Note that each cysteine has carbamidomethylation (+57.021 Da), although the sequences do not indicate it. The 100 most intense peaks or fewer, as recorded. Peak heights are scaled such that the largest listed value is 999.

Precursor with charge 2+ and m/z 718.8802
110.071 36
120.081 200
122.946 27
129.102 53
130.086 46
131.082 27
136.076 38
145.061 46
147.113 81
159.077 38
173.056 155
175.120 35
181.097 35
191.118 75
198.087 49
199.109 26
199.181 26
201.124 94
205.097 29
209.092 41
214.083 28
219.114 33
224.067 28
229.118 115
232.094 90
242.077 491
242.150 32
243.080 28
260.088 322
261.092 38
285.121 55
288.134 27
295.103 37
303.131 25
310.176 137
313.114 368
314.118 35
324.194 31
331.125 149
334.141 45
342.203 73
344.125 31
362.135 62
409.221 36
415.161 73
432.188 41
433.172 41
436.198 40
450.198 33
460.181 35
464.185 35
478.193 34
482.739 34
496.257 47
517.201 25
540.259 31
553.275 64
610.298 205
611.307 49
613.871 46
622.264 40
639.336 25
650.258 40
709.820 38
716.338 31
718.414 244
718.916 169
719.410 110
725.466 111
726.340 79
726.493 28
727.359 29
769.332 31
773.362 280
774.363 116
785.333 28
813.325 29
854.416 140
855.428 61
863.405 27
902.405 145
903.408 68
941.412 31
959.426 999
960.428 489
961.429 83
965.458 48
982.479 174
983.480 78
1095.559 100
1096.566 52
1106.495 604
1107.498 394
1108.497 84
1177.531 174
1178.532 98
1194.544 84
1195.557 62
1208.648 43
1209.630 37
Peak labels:
y1: 175.120
y3: 409.221
y4: 540.259
y5: 639.336
y7: 854.416
y8: 982.479
y9: 1095.559
y10: 1208.648
b2: 229.118
b3: 342.203
y8-NH3: 965.458
y8-H2O²⁺: 482.739
b3-H2O: 324.194
a2: 201.124
Imm-Y: 136.076
y8 iso1: 983.480
y9 iso1: 1096.566
Candidate sequences:
1. EVLLQQSVMAYR | 0.90
Modifications: none
Monoisotopic mass: 1435.7493 Da
Error: -2.4 ppm
Bond coverage: 8 of 11
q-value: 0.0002
Order not fixed by the main ion series: E1-V2, Q6-S7, A10-Y11
Probable second peptide in the scan: DGSAFGEYGGWYK/2 at m/z 718.81, with y1 147.113, b2 173.056, b3 260.088, y2 310.176, b4 331.125, b5 478.193, y3 496.257, y4 553.275, y5 610.298, y6 773.362, y7 902.405, y8 959.426, y9 1106.495, y10 1177.531

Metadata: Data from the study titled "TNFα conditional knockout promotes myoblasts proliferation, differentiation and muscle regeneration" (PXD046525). The sample was taken from Mus musculus. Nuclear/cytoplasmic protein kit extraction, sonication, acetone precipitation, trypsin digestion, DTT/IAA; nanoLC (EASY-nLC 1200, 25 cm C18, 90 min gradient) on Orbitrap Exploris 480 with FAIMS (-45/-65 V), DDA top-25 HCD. Recorded for this sample: material: primary myoblasts; genotype: floxed control (Tnf flox); time: 2 days differentiation; extract: cytoplasmic protein fraction. Proteolysis was carried out with trypsin. Fragmentation was carried out by HCD, with Orbitrap Exploris 480 as the instrument.